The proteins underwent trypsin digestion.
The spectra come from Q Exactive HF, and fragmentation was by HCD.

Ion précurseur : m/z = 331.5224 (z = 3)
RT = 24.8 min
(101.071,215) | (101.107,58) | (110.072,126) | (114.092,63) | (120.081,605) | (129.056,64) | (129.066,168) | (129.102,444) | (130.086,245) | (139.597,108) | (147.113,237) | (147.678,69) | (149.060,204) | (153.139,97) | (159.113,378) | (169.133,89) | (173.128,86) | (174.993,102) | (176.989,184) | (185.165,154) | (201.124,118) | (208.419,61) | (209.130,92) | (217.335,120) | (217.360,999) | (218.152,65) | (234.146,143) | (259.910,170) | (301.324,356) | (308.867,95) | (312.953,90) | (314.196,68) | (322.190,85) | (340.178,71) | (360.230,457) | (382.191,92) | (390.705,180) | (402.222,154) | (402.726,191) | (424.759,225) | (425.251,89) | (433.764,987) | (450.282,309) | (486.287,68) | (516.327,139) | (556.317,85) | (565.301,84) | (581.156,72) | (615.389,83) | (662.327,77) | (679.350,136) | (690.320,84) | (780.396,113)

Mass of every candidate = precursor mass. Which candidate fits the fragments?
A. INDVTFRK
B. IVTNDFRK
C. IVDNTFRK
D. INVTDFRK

Candidate B. Match counts for b and y ions: 2 for A, 7 for B, 4 for C and 3 for D.

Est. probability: 0.99
Fragment annotation: imm K (101.107); imm F (120.081); y1-H2O+ (129.102); y1-NH3+ (130.086); y1+ (147.113); a2+ (185.165); y5++ (340.178); y6-NH3++ (382.191); y6++ (390.705); y3+ (450.282); y4+ (565.301); y5-NH3+ (662.327); y5+ (679.350); y6+ (780.396)